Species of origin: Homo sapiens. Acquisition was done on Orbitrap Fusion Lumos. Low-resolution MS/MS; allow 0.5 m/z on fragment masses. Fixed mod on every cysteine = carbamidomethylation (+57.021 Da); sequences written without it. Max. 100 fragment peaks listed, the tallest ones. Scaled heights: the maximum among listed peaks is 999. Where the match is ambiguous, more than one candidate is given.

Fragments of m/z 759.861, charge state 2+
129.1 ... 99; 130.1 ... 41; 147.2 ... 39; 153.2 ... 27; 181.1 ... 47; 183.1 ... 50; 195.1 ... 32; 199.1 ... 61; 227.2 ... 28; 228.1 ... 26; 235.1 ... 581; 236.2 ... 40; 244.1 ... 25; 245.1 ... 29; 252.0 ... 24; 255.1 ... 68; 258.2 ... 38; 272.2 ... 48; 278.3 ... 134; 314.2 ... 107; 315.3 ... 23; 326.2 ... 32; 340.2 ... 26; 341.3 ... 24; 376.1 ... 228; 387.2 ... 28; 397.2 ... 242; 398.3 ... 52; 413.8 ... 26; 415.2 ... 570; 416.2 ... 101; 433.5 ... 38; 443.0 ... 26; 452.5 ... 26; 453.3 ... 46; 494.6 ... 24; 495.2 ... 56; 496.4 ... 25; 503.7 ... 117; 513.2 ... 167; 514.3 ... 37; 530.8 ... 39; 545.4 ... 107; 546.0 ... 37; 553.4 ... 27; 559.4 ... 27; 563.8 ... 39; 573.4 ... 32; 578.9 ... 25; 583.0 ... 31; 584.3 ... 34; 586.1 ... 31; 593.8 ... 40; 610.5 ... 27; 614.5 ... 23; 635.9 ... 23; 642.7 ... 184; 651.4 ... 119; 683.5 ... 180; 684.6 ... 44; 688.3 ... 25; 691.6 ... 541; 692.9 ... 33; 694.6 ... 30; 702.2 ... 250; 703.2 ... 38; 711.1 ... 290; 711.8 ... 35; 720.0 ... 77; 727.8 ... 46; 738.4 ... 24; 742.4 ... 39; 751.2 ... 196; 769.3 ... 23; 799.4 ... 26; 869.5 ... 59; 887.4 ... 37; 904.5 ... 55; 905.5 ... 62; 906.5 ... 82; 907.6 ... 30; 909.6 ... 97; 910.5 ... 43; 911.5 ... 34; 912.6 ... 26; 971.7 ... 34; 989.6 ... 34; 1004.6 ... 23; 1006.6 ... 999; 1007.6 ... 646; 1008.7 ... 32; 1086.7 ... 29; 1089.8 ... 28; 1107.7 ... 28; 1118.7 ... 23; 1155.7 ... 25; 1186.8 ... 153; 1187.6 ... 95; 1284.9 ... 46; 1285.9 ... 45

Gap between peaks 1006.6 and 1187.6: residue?
The interval measures 181.0 and matches threonine (T) with phosphorylation, residue mass 181.0.

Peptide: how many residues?
14 residues.

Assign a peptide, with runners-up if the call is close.
1. HPPT[+79.9663]PPEPSGGLPR [confident]

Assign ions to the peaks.
235.1: b2, 272.2: y2, 314.2: b3-H2O, 415.2: b4-H3PO4, 416.2: b4-H3PO4 M+1, 495.2: b4-H2O, 496.4: b4-H2O M+1, 503.7: y10++, 513.2: b4, 514.3: b4 M+1, 545.4: y11-H3PO4++, 610.5: b5, 642.7: y12++ or y13-H3PO4++, 683.5: y7, 684.6: y7 M+1, 691.6: y13++, 711.1: precursor-H3PO4++, 738.4: b7-H3PO4, 751.2: precursor-H2O++, 905.5: a8, 909.6: y9, 910.5: y9 M+1, 989.6: y10-NH3, 1006.6: y10, 1007.6: y10 M+1, 1186.8: y12-H3PO4, 1187.6: y11

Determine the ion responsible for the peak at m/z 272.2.
m/z 272.2: y2, the last 2 residues (PR), charge 1+.